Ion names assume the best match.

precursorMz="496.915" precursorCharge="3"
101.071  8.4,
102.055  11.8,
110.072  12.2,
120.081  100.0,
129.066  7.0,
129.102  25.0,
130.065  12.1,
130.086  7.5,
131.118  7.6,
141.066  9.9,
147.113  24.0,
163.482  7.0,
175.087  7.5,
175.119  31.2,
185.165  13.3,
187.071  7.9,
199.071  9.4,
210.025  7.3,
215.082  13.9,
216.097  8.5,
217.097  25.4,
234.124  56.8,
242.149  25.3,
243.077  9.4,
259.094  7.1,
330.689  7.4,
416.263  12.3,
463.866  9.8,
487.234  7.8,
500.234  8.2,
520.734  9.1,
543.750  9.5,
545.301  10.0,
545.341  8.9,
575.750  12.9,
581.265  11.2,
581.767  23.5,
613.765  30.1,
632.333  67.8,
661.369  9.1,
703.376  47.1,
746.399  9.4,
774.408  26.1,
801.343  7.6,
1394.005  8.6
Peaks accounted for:
- 101.071: imm(Q)
- 102.055: imm(E)
- 175.119: y1
- 242.149: b2
- 416.263: y3
- 500.234: b4
- 545.301: y4
- 632.333: y5
- 703.376: y6
- 774.408: y7
Top hit: LQEESQAASEQLR
Est. probability: 99%
Could also be: none close
Mods: none | Monoisotopic mass: 1487.7216 Da | Explained intensity: 31% | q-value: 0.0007 | Source protein: Signal-induced proliferation-associated 1-like protein 3 (Sipa1l3, G3X9J0) | Residues: 1751-1763 | Taxon: Mus musculus | Order not shown by the fragments: L1-Q2, S5-Q6, Q11-L12

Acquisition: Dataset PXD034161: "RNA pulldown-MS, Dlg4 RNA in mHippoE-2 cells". Species: Mus musculus. Conditions of this sample: strain: mHippoE-2; material: hippocampal cell line lysate; extract: RNA pulldown, streptavidin-agarose, biotin elution. Cleavage enzyme: trypsin. Instrument for these spectra: Q Exactive HF.